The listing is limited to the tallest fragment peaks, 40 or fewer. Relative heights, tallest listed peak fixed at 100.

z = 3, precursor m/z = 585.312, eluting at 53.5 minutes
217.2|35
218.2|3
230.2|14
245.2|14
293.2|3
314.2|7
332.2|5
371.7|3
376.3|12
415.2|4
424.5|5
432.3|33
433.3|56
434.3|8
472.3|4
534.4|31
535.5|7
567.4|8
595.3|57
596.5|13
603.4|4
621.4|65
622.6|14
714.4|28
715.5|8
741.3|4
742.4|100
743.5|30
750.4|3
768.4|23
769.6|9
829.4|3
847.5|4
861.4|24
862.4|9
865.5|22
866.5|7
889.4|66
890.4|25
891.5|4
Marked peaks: 217.2 [y2++], 376.3 [y1], 432.3 [b2], 433.3 [y2], 434.3 [y2 iso1], 534.4 [y3], 535.5 [y3 iso1], 595.3 [b3], 596.5 [b3 iso1], 603.4 [y4-H2O], 621.4 [y4], 622.6 [y4 iso1], 714.4 [a4], 742.4 [b4], 743.5 [b4 iso1], 768.4 [y5], 769.6 [y5 iso1], 847.5 [y6-H2O], 861.4 [a5], 865.5 [y6], 866.5 [y6 iso1], 889.4 [b5], 890.4 [b5 iso1]
Proposed sequence: (+229.16)-SDYFFPFSTGK(+229.16)
Certainty: high
Runners-up: none
Formula: C79[13C]8H122N14[15N]2O22; Calculated monoisotopic mass: 1752.9129 Da; Intensity explained: 87%; Cleavages seen: 9 of 10; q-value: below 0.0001; Neutral mass: 1752.914 Da; Order not fixed by the main ion series: S1-D2

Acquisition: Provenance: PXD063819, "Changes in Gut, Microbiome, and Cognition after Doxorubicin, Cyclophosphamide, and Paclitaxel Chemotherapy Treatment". Species: Mus musculus. Digested with trypsin. The instrument was Orbitrap Eclipse. Expect fragment mass errors of up to 0.5 m/z.